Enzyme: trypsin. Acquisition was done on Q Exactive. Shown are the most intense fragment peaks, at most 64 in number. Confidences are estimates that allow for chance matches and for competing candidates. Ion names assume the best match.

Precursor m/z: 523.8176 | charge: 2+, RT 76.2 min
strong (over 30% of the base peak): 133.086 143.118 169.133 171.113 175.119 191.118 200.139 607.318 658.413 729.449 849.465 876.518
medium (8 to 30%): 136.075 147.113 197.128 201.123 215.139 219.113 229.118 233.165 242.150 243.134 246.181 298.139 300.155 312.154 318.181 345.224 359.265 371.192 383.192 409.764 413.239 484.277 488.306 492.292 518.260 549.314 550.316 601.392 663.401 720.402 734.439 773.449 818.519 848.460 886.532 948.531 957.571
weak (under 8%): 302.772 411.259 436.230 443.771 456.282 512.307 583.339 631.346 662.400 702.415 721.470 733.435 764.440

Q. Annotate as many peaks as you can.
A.
143.118  a2+
147.113  y1+
171.113  b2+
242.150  int(AGI)
246.181  y2+
300.155  int(GIE)
318.181  b3+
359.265  y3+
371.192  int(AGIE)
413.239  int(GIEI)
488.306  y4+
601.392  y5+
658.413  y6+
729.449  y7+
876.518  y8+

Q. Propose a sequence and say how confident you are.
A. GLFAGIEIVK, probability 0.99

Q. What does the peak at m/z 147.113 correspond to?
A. m/z 147.113: y1+, the last residue (K), charge 1+.